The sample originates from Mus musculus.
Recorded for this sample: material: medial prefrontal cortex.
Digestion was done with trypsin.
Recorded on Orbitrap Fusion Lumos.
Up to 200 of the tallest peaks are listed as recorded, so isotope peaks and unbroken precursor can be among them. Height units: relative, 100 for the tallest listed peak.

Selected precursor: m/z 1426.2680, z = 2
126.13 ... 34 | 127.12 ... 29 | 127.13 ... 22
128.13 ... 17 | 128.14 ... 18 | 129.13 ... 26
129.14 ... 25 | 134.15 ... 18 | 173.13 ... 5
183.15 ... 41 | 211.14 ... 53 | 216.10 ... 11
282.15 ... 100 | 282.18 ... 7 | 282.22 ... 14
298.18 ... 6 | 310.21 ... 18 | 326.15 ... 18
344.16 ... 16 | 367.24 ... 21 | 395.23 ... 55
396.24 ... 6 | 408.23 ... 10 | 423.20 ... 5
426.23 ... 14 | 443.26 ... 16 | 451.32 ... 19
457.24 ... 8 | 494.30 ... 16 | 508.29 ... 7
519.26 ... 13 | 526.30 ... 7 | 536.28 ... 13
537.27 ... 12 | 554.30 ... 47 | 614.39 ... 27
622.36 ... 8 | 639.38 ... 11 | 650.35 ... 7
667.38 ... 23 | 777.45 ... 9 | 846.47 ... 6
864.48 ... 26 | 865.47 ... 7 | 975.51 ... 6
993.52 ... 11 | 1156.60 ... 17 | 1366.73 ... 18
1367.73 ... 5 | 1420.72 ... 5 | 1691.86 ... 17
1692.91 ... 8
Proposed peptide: [Acetyl]-AAPLVPLSQQIPGGNPLYESYYK[TMTpro]
Confidence: 0.99
Mods: acetylation on the N-terminus and a TMTpro tag on K23 | Formula: C127[13C]7H204N28[15N]2O38 | Monoisotopic mass: 2850.5128 Da | Precursor error: +3.0 ppm | Cleavages seen: 11 of 22 | Protein's organism: Mus musculus | Measured neutral mass: 2850.521 Da | Order not fixed by the main ion series: A1-P3, P6-I11, P12-N15, P16-L17
Ions assigned:
- 451.32: y(1)
- 614.39: y(2)
- 777.45: y(3)
- 864.48: y(4)
- 993.52: y(5)
- 1156.60: y(6)
- 1366.73: y(8)
- 1691.86: y(12)
- 282.15: b(3)
- 395.23: b(4)
- 494.30: b(5)
- 846.47: y(4)-H2O
- 975.51: y(5)-H2O
- 367.24: a(4)
- 183.15: int PL-CO
- 211.14: int PL
- 216.10: int SQ
- 282.18: int APL
- 298.18: int PLS
- 310.21: int PLV
- 326.15: int PGGN
- 344.16: int SQQ
- 423.20: int PGGNP
- 426.23: int PLSQ
- 457.24: int LSQQ
- 536.28: int PGGNPL
- 554.30: int PLSQQ
- 667.38: int PLSQQI
- 126.13: reporter
- 127.12: reporter
- 127.13: reporter
- 128.13: reporter
- 128.14: reporter
- 129.13: reporter
- 129.14: reporter
- 134.15: reporter
- 396.24: b(4) M+1
- 1367.73: y(8) M+1